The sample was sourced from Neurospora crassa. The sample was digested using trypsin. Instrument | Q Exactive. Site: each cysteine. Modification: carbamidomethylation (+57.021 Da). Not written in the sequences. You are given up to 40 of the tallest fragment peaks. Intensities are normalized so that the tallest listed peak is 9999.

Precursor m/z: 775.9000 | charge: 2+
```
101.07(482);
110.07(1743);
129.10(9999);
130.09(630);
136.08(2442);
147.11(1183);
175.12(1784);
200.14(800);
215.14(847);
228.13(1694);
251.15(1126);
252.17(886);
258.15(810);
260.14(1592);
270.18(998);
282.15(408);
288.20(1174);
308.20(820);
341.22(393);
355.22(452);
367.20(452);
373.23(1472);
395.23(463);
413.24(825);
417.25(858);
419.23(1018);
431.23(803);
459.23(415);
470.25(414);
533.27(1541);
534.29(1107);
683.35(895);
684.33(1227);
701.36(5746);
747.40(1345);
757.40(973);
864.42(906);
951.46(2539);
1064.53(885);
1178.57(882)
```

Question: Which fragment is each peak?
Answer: 101.07 -> Q immonium; 129.10 -> y1-H2O; 130.09 -> y1-NH3; 136.08 -> Y immonium; 147.11 -> y1; 200.14 -> int. LN-CO; 228.13 -> int. LN; 258.15 -> y2-NH3; 260.14 -> b2; 341.22 -> int. LNI; 355.22 -> b3-H2O; 373.23 -> b3; 419.23 -> y4; 470.25 -> b4-NH3; 533.27 -> y5; 683.35 -> y7-H2O; 684.33 -> y7-NH3; 701.36 -> y7; 864.42 -> y8; 951.46 -> y9; 1064.53 -> y10; 1178.57 -> y11

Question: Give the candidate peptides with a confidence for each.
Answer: MKLNISYPANGSQK - confident

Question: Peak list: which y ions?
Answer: y1, y4, y5, y7, y8, y9, y10 and y11.